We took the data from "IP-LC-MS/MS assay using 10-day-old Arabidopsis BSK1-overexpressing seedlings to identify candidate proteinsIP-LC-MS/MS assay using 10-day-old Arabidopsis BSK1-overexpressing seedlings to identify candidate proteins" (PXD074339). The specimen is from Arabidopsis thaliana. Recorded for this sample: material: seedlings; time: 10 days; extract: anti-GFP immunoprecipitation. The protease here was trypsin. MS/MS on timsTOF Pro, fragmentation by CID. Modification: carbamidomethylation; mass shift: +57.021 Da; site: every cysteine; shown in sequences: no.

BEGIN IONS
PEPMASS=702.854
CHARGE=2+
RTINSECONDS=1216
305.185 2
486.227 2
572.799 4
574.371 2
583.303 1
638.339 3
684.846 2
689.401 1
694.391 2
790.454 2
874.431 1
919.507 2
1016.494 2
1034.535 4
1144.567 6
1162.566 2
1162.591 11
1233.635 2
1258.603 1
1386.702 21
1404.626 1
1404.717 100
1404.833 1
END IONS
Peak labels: 305.185 (y3 +TGK), 574.371 (y5 +RI), 689.401 (y6 +D), 790.454 (y7 +T), 919.507 (y8 +E), 1034.535 (y9 +D), 1162.566 (y10 +Q), 638.339 (y11++ +I), 486.227 (b4), 1258.603 (b11), 1016.494 (y9-H2O), 1144.567 (y10-H2O), 572.799 (y10-H2O++), 1404.717 (precursor)
Putative peptide: EIQDETDRITGK
Conf.: 0.90
Lower-ranked matches: none in contention
PTMs: none; Molecular formula: C57H97N17O24; Calculated mass: 1403.6892 Da; Cleavages seen: 9 of 11; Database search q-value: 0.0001; Precursor neutral mass: 1403.693 Da; Order not fixed by the main ion series: R8-I9, T10-G11